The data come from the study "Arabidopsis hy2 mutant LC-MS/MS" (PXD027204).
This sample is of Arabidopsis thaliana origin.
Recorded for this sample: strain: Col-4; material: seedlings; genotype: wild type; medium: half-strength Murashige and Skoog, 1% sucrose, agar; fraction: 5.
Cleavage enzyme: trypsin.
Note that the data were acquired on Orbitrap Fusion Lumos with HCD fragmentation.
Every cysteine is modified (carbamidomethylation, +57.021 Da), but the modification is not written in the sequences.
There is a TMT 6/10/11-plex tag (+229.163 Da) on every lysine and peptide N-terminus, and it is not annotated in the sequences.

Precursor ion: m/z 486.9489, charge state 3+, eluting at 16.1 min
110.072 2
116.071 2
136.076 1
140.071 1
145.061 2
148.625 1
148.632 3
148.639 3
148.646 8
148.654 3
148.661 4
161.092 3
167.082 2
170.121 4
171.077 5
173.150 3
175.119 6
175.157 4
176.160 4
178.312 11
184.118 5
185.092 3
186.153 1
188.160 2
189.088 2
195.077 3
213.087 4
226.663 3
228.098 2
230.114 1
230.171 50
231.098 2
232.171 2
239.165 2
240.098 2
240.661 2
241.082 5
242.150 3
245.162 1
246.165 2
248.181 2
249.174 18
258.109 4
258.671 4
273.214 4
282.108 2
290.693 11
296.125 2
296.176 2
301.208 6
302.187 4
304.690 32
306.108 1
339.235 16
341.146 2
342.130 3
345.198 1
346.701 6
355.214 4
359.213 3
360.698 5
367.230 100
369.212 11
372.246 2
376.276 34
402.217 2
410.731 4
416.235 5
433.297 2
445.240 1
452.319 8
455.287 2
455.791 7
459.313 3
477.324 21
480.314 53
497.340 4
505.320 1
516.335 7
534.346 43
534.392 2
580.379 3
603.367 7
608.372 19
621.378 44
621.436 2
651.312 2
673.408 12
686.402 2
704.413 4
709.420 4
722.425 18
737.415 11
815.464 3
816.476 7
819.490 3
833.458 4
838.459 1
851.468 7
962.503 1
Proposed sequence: HIQETSGTK
Est. probability: 0.99
Close rivals: n/a
Modifications: only the fixed ones
Calculated mass: 1457.8244 Da
Precursor mass error: +0.3 ppm
Matched intensity: 73%
Bonds covered: 8 of 8
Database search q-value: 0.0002
Protein match: Enolase 1, chloroplastic (ENO1, Q9C9C4)
Observed mass: 1457.825 Da
Peak labels: 376.276 y1+ +K, 477.324 y2+ +T, 239.165 y2++, 534.346 y3+ +G, 621.378 y4+ +S, 722.425 y5+ +T, 851.468 y6+ +E, 367.230 b1+ +H, 184.118 b1++, 480.314 b2+ +I, 240.661 b2++, 608.372 b3+ +Q, 304.690 b3++, 737.415 b4+ +E, 369.212 b4++, 838.459 b5+ +T, 459.313 y2-H2O+, 516.335 y3-H2O+, 258.671 y3-H2O++, 603.367 y4-H2O+, 302.187 y4-H2O++, 704.413 y5-H2O+, 833.458 y6-H2O+, 962.503 y7-NH3+, 296.176 b3-NH3++, 360.698 b4-NH3++, 410.731 b5-H2O++, 339.235 a1+, 452.319 a2+, 580.379 a3+, 709.420 a4+, 145.061 internal-SG, 161.092 internal-TS-CO, 171.077 internal-TS-H2O, 189.088 internal-TS, 213.087 internal-ET-H2O, 230.114 internal-QE-CO, 231.098 internal-ET, 240.098 internal-QE-H2O, 242.150 internal-IQ, 258.109 internal-QE, 110.072 imm. H, 230.171 whole tag